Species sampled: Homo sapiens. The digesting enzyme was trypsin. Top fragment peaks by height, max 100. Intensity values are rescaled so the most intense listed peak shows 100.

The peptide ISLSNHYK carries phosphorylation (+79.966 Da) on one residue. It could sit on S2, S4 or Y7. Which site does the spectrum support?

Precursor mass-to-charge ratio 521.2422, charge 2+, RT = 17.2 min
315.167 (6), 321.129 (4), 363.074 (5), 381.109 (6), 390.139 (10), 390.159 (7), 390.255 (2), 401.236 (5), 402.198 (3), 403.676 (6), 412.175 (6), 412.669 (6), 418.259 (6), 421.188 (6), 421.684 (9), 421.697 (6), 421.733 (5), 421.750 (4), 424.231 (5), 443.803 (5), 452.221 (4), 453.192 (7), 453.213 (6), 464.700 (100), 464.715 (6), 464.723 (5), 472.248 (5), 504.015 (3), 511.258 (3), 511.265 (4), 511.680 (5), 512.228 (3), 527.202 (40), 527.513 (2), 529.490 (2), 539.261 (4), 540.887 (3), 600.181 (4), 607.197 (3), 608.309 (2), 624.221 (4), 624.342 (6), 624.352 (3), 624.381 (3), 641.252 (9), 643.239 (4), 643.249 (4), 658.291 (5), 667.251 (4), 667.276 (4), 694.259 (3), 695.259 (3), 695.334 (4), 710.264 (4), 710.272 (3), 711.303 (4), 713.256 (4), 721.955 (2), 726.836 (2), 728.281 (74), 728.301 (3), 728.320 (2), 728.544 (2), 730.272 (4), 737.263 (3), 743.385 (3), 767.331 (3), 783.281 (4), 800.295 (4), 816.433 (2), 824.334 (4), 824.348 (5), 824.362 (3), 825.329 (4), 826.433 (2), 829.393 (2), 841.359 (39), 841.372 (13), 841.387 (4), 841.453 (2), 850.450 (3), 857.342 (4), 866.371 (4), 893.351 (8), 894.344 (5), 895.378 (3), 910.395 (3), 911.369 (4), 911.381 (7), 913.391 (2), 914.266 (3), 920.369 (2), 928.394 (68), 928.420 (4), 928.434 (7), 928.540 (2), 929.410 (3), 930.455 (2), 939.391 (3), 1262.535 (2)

With the modification at Y7, the peptide reads ISLSNHY[+79.9663]K. The observation of y2 at 390.139, y3 at 527.202 and y4 at 641.252 is consistent with Y7 and inconsistent with S4. Supporting ion data: y3 at 527.202, y5 at 728.281 and y6 at 841.359. Fit: Y7, not S2.

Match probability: 99%
Assignments: int. LSN = 315.167; y4^2 = 321.129; y2 = 390.139; b4 = 401.236; int. SLSN = 402.198; y6-H2O^2 = 412.175; y6-NH3^2 = 412.669; y6^2 = 421.188; y7^2 = 464.700; precursor-H3PO4^2 = 472.248; precursor-H2O^2 = 512.228; y3 = 527.202; y4-NH3 = 624.221; y4 = 641.252; y5-H2O = 710.264; y5 = 728.281; y6-NH3 = 824.334; y6 = 841.359; b7 = 895.378; y7-H2O = 910.395; y7-NH3 = 911.369; y7 = 928.394